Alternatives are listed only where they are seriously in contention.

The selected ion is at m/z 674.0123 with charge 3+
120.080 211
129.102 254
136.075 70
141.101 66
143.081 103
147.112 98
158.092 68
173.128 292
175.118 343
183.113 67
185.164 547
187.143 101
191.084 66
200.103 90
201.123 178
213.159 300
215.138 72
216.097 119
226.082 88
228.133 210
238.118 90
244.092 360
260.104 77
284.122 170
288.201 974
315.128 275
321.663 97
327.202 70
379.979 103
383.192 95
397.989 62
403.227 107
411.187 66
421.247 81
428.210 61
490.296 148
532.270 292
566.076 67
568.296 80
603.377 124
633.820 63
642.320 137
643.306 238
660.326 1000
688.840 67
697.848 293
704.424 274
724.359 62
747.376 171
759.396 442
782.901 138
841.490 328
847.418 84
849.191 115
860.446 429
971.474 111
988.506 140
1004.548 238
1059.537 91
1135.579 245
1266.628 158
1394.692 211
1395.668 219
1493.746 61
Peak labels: y11-H2O++ = 660.33; a2 = 185.16; internal-NE = 244.09; y1 = 175.12; y7 = 841.49; b2 = 213.16; y12++ = 697.85; internal-NEA = 315.13; y6 = 704.42; y9 = 1135.58; y8 = 1004.55; y12 = 1394.69; internal-LN = 228.13; y13++ = 747.38; y10 = 1266.63; y4 = 490.30; y14++ = 782.90; y5 = 603.38; internal-NE-CO = 216.10; internal-TI-CO = 187.14; internal-NE-H2O = 226.08; y15++ = 847.42; y7++ = 421.25; y9++ = 568.30; internal-GAM = 260.10; internal-TI = 215.14; immonium Y = 136.08; b3 = 327.20; y1-NH3 = 158.09; y12-H2O++ = 688.84; y10++ = 633.82; y13 = 1493.75; internal-LNEA = 428.21
Call: VLNEAVGAMMYHTITLTR (confident, 99%)
PTMs: none
Elemental formula: C88H146N24O26S2
Calculated mass: 2019.0282 Da
Backbone bonds with an ion: 13 of 17
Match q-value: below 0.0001
Organism: Homo sapiens
Measured neutral mass: 2019.015 Da

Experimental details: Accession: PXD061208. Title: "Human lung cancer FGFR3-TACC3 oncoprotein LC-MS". The sample was obtained from Homo sapiens. The sample: strain: A549; material: cell lysate immunoprecipitate; extract: anti-FLAG immunoprecipitation. Proteolysis was carried out with trypsin. Instrument: Orbitrap Exploris 480; fragmentation: HCD.